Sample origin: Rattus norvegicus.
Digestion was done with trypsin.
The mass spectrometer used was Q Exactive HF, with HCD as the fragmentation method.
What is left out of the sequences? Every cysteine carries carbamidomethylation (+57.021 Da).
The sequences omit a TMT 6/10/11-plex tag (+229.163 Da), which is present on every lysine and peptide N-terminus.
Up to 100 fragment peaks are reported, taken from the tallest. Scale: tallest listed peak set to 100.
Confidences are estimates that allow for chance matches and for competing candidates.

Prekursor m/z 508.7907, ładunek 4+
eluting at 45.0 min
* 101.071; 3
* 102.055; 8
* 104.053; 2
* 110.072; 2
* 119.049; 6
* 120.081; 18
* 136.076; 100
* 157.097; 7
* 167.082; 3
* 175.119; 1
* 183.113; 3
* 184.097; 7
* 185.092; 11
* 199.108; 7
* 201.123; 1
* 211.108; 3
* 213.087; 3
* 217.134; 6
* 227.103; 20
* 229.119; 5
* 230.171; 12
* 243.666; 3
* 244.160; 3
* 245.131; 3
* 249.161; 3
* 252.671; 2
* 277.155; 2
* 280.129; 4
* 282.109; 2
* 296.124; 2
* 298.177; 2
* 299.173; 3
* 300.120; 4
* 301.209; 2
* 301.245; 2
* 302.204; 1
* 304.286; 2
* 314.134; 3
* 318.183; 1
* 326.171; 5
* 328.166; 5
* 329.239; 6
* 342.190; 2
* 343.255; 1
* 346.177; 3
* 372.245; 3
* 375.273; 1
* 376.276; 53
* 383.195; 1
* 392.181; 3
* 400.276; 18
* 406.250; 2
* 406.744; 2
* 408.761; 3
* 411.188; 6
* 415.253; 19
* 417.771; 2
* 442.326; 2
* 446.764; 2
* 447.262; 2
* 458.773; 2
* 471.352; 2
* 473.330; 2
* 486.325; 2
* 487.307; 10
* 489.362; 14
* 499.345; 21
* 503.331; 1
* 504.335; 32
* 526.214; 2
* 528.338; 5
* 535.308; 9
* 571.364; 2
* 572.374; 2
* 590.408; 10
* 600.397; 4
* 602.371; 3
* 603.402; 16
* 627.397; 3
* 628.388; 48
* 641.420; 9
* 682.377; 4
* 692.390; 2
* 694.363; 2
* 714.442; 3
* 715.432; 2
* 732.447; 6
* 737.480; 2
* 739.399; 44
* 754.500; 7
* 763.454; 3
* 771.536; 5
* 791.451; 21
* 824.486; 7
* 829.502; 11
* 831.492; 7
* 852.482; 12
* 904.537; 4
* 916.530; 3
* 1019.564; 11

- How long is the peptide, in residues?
  Residue count: 14.

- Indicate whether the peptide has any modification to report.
  No modification to report.

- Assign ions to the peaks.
  - y1, 376.276
- y2, 504.335
- y2(2+), 252.671
- y3, 603.402
- y3(2+), 302.204
- y4, 732.447
- y5, 829.502
- y5(2+), 415.253
- y6, 916.530
- y6(2+), 458.773
- b1, 329.239
- b2, 400.276
- b3, 499.345
- b4, 628.388
- b5, 791.451
- b6, 904.537
- b7, 1019.564
- y2-H2O, 486.325
- y2-NH3, 487.307
- y2-NH3(2+), 244.160
- y4-H2O, 714.442
- y5-H2O(2+), 406.250
- y5-NH3(2+), 406.744
- a1, 301.245
- a3, 471.352
- a4, 600.397
- a5, 763.454
- internal PS-CO, 157.097
- internal PS-H2O, 167.082
- internal PS, 185.092
- internal PE-CO, 199.108
- internal VE-CO, 201.123
- internal VE-H2O, 211.108
- internal DP, 213.087
- internal PE, 227.103
- internal VE, 229.119
- internal YL-CO, 249.161
- internal YL, 277.155
- internal DPS-H2O, 282.109
- internal SPE-H2O, 296.124
- internal DPS, 300.120
- internal SPE, 314.134
- internal LDP, 326.171
- internal VEY, 392.181
- internal PSPE, 411.188
- Imm-Q, 101.071
- Imm-E, 102.055
- Imm-Y, 136.076
- cleaved tag, 230.171

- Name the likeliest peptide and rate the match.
  VAVEYLDPSPEVQK
Confidence: 99%

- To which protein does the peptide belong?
  Aa2-050 (Q7TP72), residues 162 to 175 (shared; other genes: 1).

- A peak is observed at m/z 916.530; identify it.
  m/z: 916.530 | Ion: y6 | Description: the last 6 residues (SPEVQK), charge 1+